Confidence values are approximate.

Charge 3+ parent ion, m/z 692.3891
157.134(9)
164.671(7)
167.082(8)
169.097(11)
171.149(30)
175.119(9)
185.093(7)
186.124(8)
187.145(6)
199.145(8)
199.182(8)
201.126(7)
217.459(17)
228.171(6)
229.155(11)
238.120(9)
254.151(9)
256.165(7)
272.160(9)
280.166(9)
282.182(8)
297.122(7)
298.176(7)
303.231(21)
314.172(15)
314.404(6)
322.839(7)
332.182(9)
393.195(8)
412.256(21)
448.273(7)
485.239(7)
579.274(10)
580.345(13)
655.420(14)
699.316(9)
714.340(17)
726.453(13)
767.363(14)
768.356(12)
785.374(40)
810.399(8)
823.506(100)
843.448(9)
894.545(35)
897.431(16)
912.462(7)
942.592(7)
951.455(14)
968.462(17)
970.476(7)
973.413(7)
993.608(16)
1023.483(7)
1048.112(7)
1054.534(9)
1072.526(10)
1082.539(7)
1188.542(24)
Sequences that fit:
#1 QGQETAVAPSLVAPALNKPK[+56.0262], long shot
#2 QGQETAVAPSLVAPALNK[+56.0262]PK, long shot
These differ only in where the modification sits.
Peak labels, taking the likeliest candidate: 167.082 = int PS-H2O, 169.097 = int AP, 185.093 = int PS, 201.126 = int SL, 254.151 = int TAV-H2O, 272.160 = int TAV, 280.166 = int PSL-H2O, 282.182 = y2-H2O, 297.122 = b3-NH3, 298.176 = int PSL, 412.256 = y7^2, 655.420 = y5, 714.340 = b7, 726.453 = y6, 767.363 = b8-H2O, 768.356 = b8-NH3, 785.374 = b8, 823.506 = y7, 894.545 = y8, 951.455 = b10-H2O, 993.608 = y9, 1082.539 = b11

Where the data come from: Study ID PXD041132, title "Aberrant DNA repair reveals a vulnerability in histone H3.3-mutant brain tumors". The specimen is from Homo sapiens. The sample: run type: blank. The enzyme used for digestion was trypsin. Spectra were acquired by HCD fragmentation; the instrument was Q Exactive HF.